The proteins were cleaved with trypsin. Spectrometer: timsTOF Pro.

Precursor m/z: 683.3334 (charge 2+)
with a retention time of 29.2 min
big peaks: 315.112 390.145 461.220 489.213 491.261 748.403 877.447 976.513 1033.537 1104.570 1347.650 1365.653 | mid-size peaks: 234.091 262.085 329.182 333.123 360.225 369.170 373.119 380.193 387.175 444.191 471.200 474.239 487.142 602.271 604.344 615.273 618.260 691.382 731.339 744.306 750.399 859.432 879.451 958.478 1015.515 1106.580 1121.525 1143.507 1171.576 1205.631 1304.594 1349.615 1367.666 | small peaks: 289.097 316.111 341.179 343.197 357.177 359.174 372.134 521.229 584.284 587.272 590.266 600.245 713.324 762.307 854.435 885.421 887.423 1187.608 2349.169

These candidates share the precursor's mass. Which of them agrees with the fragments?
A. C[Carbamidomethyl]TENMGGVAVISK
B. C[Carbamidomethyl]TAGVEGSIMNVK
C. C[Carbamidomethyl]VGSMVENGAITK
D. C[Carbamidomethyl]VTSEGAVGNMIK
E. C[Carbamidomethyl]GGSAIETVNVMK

Answer: B, C[Carbamidomethyl]TAGVEGSIMNVK.

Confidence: near certain
Assignments: 234.091 (a2), 262.085 (b2), 315.112 (b3-H2O), 329.182 (internal-TAGV), 333.123 (b3), 343.197 (y3-NH3), 357.177 (internal-AGVE), 359.174 (internal-IMN), 360.225 (y3), 372.134 (b4-H2O), 390.145 (b4), 461.220 (a5), 471.200 (b5-H2O), 474.239 (y4-NH3), 489.213 (b5), 491.261 (y4), 600.245 (b6-H2O), 604.344 (y5), 618.260 (b6), 691.382 (y6), 744.306 (b8-H2O), 748.403 (y7), 762.307 (b8), 859.432 (y8-H2O), 877.447 (y8), 976.513 (y9), 1015.515 (y10-H2O), 1033.537 (y10), 1104.570 (y11), 1187.608 (y12-H2O), 1205.631 (y12), 1365.653 (p)